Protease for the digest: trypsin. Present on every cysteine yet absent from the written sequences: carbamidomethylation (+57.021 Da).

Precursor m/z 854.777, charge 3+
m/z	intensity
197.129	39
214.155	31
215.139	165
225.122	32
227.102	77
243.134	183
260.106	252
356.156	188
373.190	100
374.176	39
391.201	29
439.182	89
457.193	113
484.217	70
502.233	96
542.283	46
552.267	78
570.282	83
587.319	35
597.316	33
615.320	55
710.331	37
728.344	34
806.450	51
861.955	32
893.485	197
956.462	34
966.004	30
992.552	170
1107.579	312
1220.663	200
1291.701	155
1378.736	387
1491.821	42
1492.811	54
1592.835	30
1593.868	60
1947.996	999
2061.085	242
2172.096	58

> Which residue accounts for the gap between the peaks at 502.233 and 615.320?
Observed difference: 113.087. Matching residue: leucine or isoleucine (L/I). Residue mass: 113.084.

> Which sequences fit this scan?
  ELMQLPEETISAIDVSFENIRK (almost certain)

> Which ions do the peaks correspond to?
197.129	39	unknown
214.155	31	unknown
215.139	165	a2
225.122	32	b2-H2O
227.102	77	int. PE
243.134	183	b2
260.106	252	int. MQ
356.156	188	unknown
373.190	100	int. LMQ
374.176	39	b3
391.201	29	unknown
439.182	89	unknown
457.193	113	int. PEET
484.217	70	unknown
502.233	96	b4
542.283	46	unknown
552.267	78	unknown
570.282	83	unknown
587.319	35	a5
597.316	33	unknown
615.320	55	b5
710.331	37	unknown
728.344	34	unknown
806.450	51	y6
861.955	32	unknown
893.485	197	y7
956.462	34	unknown
966.004	30	unknown
992.552	170	y8
1107.579	312	y9
1220.663	200	y10
1291.701	155	y11
1378.736	387	y12
1491.821	42	y13
1492.811	54	unknown
1592.835	30	unknown
1593.868	60	unknown
1947.996	999	y17
2061.085	242	y18
2172.096	58	unknown

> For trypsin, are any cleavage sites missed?
Yes: after R21 (1 in all).